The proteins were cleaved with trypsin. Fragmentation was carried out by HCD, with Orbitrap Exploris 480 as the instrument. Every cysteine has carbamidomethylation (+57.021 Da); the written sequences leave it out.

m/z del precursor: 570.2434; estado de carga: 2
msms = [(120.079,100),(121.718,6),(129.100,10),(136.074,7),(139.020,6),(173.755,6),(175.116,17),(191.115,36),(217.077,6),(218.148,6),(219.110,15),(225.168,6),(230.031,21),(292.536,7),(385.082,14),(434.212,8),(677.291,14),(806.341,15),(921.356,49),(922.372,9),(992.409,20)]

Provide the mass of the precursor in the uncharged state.
The m/z less the proton mass (1.00728), all multiplied by 2, is 1138.472 Da.

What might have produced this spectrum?
FADENEQMR (almost certain, 99%)

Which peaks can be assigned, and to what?
175.116: y1
434.212: y3
677.291: y5
806.341: y6
921.356: y7
992.409: y8
219.110: b2
191.115: a2
120.079: imm F

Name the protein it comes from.
Polyadenylate-binding protein RBP45A (RBP45A, Q9FPJ8), residues 203 to 211; number of other genes with the same peptide: 2.

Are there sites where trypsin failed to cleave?
Missed cleavages: none.